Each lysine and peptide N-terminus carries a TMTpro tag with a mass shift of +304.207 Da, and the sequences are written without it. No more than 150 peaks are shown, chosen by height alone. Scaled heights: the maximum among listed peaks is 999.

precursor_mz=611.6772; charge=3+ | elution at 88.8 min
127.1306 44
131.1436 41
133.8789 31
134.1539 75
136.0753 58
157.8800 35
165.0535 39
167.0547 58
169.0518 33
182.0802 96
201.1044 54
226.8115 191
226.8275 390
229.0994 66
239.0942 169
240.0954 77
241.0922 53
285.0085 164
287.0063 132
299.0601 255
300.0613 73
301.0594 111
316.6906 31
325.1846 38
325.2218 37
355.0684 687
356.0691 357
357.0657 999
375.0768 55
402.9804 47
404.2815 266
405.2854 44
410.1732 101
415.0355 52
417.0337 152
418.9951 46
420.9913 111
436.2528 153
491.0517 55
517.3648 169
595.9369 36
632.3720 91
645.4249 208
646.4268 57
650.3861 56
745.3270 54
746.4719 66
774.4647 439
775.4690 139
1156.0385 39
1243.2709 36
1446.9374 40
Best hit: VLQEPPLQLTPMY - 99%
PTMs: only the fixed ones; Theoretical neutral mass: 1832.0078 Da; Bond coverage: 6 of 12; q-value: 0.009
Ions assigned:
774.46: b4
404.28: b1
645.42: b3
517.36: b2
436.25: internal PPLQ
775.47: b4 13C
410.17: y3
182.08: y1
134.15: tag reporter
746.47: a4
136.08: imm Y
646.43: b3 13C
650.39: internal PPLQLT
127.13: tag reporter
405.29: b1 13C
131.14: tag reporter

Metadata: The protease used was trypsin. For these measurements the instrument was Orbitrap Fusion Lumos.